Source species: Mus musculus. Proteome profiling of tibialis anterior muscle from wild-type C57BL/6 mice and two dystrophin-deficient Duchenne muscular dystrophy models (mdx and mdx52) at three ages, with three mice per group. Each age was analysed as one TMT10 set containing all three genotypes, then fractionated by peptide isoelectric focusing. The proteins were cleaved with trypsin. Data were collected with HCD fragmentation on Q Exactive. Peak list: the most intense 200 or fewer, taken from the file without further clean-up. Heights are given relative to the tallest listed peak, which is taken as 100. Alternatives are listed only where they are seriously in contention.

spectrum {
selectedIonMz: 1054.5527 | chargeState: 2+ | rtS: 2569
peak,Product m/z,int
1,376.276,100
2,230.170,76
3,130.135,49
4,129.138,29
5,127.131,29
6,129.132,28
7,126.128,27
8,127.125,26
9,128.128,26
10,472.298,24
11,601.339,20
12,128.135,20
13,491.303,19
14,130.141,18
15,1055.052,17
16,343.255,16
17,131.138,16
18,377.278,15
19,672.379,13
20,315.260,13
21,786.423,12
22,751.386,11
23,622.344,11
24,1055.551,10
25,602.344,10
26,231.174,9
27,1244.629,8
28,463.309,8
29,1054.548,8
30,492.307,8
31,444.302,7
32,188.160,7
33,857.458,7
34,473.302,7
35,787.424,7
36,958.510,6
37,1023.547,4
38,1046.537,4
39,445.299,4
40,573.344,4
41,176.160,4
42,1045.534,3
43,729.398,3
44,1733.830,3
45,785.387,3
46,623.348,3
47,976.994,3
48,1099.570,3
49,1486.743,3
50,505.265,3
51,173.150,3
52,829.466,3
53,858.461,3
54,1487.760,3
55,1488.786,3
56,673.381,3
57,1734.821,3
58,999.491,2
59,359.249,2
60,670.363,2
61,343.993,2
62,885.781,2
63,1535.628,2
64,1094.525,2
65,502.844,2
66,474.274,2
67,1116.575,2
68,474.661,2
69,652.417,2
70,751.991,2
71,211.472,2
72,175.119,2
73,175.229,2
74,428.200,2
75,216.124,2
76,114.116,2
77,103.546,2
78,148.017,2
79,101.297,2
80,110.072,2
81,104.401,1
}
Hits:
- (+229.16)-LEEAGGATSAQIEMN(+0.98)K(+229.16) | secure
Modified residues: a TMT 6/10/11-plex tag on the N-terminus, deamidation on N15 and a TMT 6/10/11-plex tag on K16
Monoisotopic mass: 2107.0873 Da
Precursor error: +1.7 ppm
Matched intensity: 89%
Backbone bonds with an ion: 15 of 15
Measured neutral mass: 2107.091 Da
Order not fixed by the main ion series: none
Annotated peaks: 126.128 [reporter], 127.125 [reporter], 127.131 [reporter], 128.128 [reporter], 128.135 [reporter], 129.132 [reporter], 129.138 [reporter], 130.135 [reporter], 130.141 [reporter], 131.138 [reporter], 230.170 [cleaved tag], 231.174 [cleaved tag M+1], 315.260 [a1], 343.255 [b1], 359.249 [y1-NH3], 376.276 [y1], 377.278 [y1 M+1], 444.302 [a2], 472.298 [b2], 473.302 [b2 M+1], 474.274 [y2-NH3], 491.303 [y2], 492.307 [y2 M+1], 573.344 [a3], 601.339 [b3], 602.344 [b3 M+1], 622.344 [y3], 623.348 [y3 M+1], 672.379 [b4], 673.381 [b4 M+1], 729.398 [b5], 751.386 [y4], 786.423 [b6], 787.424 [b6 M+1], 829.466 [a7], 857.458 [b7], 858.461 [b7 M+1], 958.510 [b8], 1045.534 [b9], 1046.537 [y7-NH3], 1054.548 [prec 2+], 1055.052 [prec 2+ M+1], 1055.551 [prec 2+ M+2], 1116.575 [b10], 1244.629 [b11], 1486.743 [b13]